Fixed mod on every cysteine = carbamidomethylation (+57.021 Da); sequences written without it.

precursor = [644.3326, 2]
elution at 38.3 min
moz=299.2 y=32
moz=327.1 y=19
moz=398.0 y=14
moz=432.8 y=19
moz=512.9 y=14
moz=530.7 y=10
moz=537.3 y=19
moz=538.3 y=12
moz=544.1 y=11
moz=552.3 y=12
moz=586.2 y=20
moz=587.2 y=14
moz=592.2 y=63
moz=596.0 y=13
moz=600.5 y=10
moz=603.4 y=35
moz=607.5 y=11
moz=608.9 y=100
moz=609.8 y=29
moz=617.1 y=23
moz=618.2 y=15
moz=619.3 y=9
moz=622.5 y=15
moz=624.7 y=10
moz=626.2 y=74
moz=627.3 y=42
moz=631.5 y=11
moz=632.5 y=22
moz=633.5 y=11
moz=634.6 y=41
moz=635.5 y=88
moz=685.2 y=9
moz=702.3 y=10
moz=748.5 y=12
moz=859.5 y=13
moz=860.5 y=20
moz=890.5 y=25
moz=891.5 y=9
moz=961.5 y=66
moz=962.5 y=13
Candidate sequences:
1. YYASTVQLTGGK	strong
Monoisotopic mass: 1286.6507 Da | Mass error: -0.0 ppm | Explained intensity: 34% | Backbone bonds with an ion: 4 of 11 | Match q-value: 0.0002 | Precursor neutral mass: 1286.651 Da | Stretches of unproven order: S4-T5, Q7-K12
Peak annotations:
- a2, 299.2
- b2, 327.1
- b3, 398.0
- b5, 586.2
- y6, 603.4
- precursor-H2O²⁺, 635.5
- b6, 685.2
- y7, 702.3
- y9, 890.5
- y9 13C, 891.5
- y10, 961.5
- y10 13C, 962.5

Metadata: Digested with trypsin. Tandem mass spectra were obtained by CID. Expect fragment mass errors of up to 0.5 m/z.